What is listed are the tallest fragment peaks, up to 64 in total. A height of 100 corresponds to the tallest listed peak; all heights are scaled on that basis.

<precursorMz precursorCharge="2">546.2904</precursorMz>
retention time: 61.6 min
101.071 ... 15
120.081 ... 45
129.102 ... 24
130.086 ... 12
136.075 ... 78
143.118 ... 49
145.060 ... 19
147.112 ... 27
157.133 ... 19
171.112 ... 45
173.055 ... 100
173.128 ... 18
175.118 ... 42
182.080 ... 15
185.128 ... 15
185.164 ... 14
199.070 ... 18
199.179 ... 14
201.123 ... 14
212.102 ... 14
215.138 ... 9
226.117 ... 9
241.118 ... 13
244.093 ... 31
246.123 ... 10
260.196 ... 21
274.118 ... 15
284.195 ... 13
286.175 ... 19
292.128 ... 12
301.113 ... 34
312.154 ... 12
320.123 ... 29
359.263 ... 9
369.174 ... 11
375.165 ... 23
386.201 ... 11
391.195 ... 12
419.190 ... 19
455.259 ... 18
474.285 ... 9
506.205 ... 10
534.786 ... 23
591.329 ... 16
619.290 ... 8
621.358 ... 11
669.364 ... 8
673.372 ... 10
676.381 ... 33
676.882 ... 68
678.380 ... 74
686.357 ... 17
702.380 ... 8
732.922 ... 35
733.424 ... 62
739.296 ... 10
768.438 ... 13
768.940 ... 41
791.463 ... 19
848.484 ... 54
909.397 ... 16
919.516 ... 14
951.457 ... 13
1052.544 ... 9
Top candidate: DGAGLGFDVLK, 99%
Mods: none
Formula: C49H78N12O16
Theoretical neutral mass: 1090.5659 Da
Bonds covered: 9 of 10
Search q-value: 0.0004
Measured neutral mass: 1090.566 Da
Peptide ends: one end was not made by the enzyme
Stretches of unproven order: D1-G2
Fragment assignments: 120.081 is imm(F); 129.102 is y1-H2O; 130.086 is y1-NH3; 145.060 is a2; 147.112 is y1; 173.055 is b2; 244.093 is b3; 260.196 is y2; 301.113 is b4; 320.123 is internal-GFD; 359.263 is y3; 419.190 is internal-GFDV; 474.285 is y4; 621.358 is y5; 678.380 is y6; 791.463 is y7; 848.484 is y8; 919.516 is y9

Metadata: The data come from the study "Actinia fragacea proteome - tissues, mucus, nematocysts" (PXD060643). The sample analysed here came from Actinia fragacea. Experimental condition: material: nematocysts; extract: SDT buffer protein extract, trypsin digest. The digest was prepared with trypsin. Instrument of acquisition: Q Exactive HF.